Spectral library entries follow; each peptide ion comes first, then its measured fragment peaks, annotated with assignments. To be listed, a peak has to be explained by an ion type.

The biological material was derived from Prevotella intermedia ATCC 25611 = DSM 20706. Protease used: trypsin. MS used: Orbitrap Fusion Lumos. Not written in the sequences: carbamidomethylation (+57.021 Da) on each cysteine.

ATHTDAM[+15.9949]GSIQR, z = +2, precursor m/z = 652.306
110.07 / 92 [imm(H)]
145.10 / 9 [a2]
175.12 / 25 [y1]
239.11 / 46 [TH internal]
292.14 / 31 [b3-H2O]
303.18 / 9 [y2]
310.15 / 47 [b3]
354.14 / 14 [HTD internal]
411.20 / 20 [b4]
526.23 / 21 [b5]
534.27 / 51 [y10-CH4SO²⁺]
557.26 / 54 [y10-H2O²⁺]
560.32 / 25 [y5]
566.26 / 81 [y10²⁺]
597.26 / 7 [b6]
607.78 / 15 [y11-H2O²⁺]
620.31 / 42 [parent-CH4SO²⁺]
620.81 / 44 [parent-CH4SO²⁺+i]
643.30 / 21 [parent-H2O²⁺]
643.35 / 17 [y6-CH4SO]
707.35 / 10 [y6]
714.39 / 41 [y7-CH4SO]
778.39 / 30 [y7]
829.42 / 64 [y8-CH4SO]
893.41 / 53 [y8]
930.46 / 100 [y9-CH4SO]
994.46 / 66 [y9]
1067.53 / 14 [y10-CH4SO]
Certainty: 99%

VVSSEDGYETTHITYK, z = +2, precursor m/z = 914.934
129.10 / 6 [y1-H2O]
130.09 / 5 [y1-NH3]
136.08 / 7 [imm(Y)]
147.08 / 5 [SS-CO internal]
147.11 / 16 [y1]
171.15 / 100 [a2]
175.07 / 10 [SS internal]
187.11 / 6 [VS internal]
199.14 / 63 [b2]
217.08 / 6 [SE internal]
268.17 / 6 [b3-H2O]
286.10 / 14 [SSE-H2O internal]
286.18 / 17 [b3]
304.11 / 6 [SSE internal]
310.18 / 24 [y2]
332.11 / 5 [SED internal]
352.20 / 4 [THI internal]
355.20 / 8 [b4-H2O]
411.22 / 43 [y3]
419.14 / 15 [SSED internal]
453.25 / 6 [TTHI internal]
524.31 / 19 [y4]
606.80 / 9 [y10²⁺]
661.37 / 29 [y5]
664.31 / 7 [y11²⁺]
719.83 / 6 [y12-H2O²⁺]
728.83 / 7 [y12²⁺]
762.42 / 18 [y6]
772.35 / 12 [y13²⁺]
806.86 / 8 [y14-H2O²⁺]
815.87 / 27 [y14²⁺]
863.46 / 35 [y7]
865.40 / 6 [y15²⁺]
974.50 / 9 [y8-H2O]
992.51 / 44 [y8]
1155.57 / 19 [y9]
1212.59 / 52 [y10]
1305.56 / 9 [b12]
1309.61 / 5 [y11-H2O]
1327.62 / 46 [y11]
1418.65 / 6 [b13]
1438.65 / 7 [y12-H2O]
1456.66 / 17 [y12]
1543.69 / 20 [y13]
1612.71 / 9 [y14-H2O]
1630.72 / 55 [y14]
Certainty: 99%

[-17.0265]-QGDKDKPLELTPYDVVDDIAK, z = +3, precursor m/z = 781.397
129.10 / 11 [y1-H2O]
147.11 / 8 [y1]
183.15 / 9 [PL-CO internal]
211.14 / 7 [PL internal]
215.14 / 6 [LT internal]
218.15 / 12 [y2]
233.13 / 23 [PY-CO internal]
243.13 / 4 [LE internal]
261.12 / 9 [PY internal]
330.13 / 4 [VDD internal]
331.23 / 9 [y3]
340.19 / 10 [PLE internal]
376.15 / 25 [PYD internal]
446.26 / 11 [y4]
453.27 / 6 [PLEL internal]
475.22 / 13 [PYDV internal]
497.75 / 9 [b9²⁺]
509.20 / 6 [b5-H2O]
527.21 / 21 [b5]
554.29 / 9 [b10²⁺]
561.29 / 15 [y5]
567.79 / 39 [y10²⁺]
574.29 / 8 [PYDVV internal]
595.81 / 16 [b11-H2O²⁺]
604.81 / 11 [b11²⁺]
618.31 / 6 [y11²⁺]
655.31 / 20 [b6]
660.36 / 25 [y6]
689.31 / 6 [PYDVVD internal]
759.43 / 21 [y7]
775.39 / 4 [parent-H2O³⁺]
775.73 / 7 [parent-NH3³⁺]
792.38 / 4 [b14²⁺]
865.44 / 8 [b8]
874.45 / 45 [y8]
966.49 / 5 [a9]
994.48 / 18 [b9]
1037.52 / 33 [y9]
1107.57 / 16 [b10]
1134.57 / 100 [y10]
1190.60 / 11 [b11-H2O]
1208.62 / 34 [b11]
1235.61 / 11 [y11]
Certainty: 99%

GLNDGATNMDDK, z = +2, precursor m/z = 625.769
87.06 / 10 [imm(N)]
88.04 / 5 [imm(D)]
129.10 / 14 [y1-H2O]
130.09 / 6 [y1-NH3]
143.12 / 100 [a2]
147.11 / 14 [y1]
171.11 / 35 [b2]
202.08 / 7 [ND-CO internal]
216.10 / 4 [TN internal]
228.13 / 4 [LN internal]
230.08 / 25 [ND internal]
262.14 / 27 [y2]
285.16 / 9 [b3]
287.10 / 9 [NDG internal]
359.16 / 3 [y3-H2O]
377.17 / 23 [y3]
383.16 / 4 [b4-NH3]
400.18 / 6 [b4]
440.18 / 3 [b5-NH3]
508.21 / 20 [y4]
605.23 / 4 [y5-NH3]
616.77 / 5 [parent-H2O²⁺]
622.25 / 26 [y5]
706.27 / 3 [y6-NH3]
723.30 / 60 [y6]
794.34 / 23 [y7]
833.35 / 5 [y8-H2O]
851.36 / 72 [y8]
948.37 / 7 [y9-H2O]
966.38 / 43 [y9]
1062.41 / 6 [y10-H2O]
1063.40 / 20 [y10-NH3]
1080.42 / 41 [y10]
Certainty: 99%

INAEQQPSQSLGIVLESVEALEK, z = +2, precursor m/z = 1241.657
201.09 / 9 [AE internal]
228.13 / 26 [b2]
240.10 / 23 [EQ-H2O internal]
257.12 / 15 [QQ internal]
258.11 / 9 [EQ internal]
258.14 / 11 [y2-H2O]
276.15 / 10 [y2]
299.17 / 24 [b3]
313.15 / 8 [QPS internal]
315.13 / 13 [NAE internal]
329.15 / 14 [AEQ internal]
389.24 / 11 [y3]
411.19 / 8 [b4-NH3]
428.21 / 17 [b4]
443.19 / 14 [NAEQ internal]
460.28 / 17 [y4]
538.26 / 18 [b5-H2O]
556.27 / 16 [b5]
570.29 / 9 [PSQSLG internal]
589.32 / 23 [y5]
666.32 / 13 [b6-H2O]
667.31 / 11 [b6-NH3]
684.33 / 25 [b6]
688.39 / 8 [y6]
775.42 / 29 [y7]
904.46 / 23 [y8]
955.02 / 8 [y18-H2O²⁺]
1017.54 / 38 [y9]
1116.61 / 38 [y10]
1286.72 / 45 [y12]
1399.80 / 20 [y13]
1486.83 / 28 [y14]
1780.96 / 10 [y17-H2O]
1781.95 / 12 [y17-NH3]
1798.98 / 100 [y17]
1910.01 / 8 [y18-NH3]
Certainty: 99%